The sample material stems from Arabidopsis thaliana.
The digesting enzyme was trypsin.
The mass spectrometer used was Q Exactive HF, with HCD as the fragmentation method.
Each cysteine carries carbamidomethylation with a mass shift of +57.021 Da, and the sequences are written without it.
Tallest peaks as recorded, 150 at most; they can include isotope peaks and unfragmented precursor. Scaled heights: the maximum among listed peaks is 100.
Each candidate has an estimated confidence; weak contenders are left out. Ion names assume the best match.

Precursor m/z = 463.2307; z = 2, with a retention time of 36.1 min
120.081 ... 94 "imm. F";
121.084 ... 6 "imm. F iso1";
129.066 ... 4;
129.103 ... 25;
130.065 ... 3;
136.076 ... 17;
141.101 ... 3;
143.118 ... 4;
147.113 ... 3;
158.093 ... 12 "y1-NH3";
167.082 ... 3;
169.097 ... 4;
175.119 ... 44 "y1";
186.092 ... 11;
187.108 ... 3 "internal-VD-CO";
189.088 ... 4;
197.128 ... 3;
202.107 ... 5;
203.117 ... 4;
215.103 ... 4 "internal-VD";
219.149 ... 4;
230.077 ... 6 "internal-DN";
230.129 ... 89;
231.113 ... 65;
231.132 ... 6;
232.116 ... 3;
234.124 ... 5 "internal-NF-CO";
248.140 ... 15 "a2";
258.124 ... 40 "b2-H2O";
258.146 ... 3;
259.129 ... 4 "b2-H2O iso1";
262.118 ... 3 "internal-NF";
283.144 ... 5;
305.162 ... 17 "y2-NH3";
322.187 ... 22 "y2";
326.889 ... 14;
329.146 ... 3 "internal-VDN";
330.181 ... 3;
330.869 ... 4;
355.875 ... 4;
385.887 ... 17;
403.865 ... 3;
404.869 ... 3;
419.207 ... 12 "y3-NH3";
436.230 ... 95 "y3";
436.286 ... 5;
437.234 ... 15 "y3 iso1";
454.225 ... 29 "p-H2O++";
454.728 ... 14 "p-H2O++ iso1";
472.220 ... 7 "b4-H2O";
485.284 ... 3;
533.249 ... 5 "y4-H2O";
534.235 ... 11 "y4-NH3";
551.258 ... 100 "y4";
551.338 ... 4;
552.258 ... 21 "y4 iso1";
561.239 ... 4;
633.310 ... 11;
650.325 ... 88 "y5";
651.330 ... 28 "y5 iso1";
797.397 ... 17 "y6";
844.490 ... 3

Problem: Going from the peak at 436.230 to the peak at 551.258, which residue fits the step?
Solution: The match is aspartate (D): gap 115.028, residue mass 115.027.

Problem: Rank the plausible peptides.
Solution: QFVDNFR (prob. 99%)

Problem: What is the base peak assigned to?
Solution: The identity of the m/z 551.258 peak is y4: the last 4 residues (DNFR), charge 1+.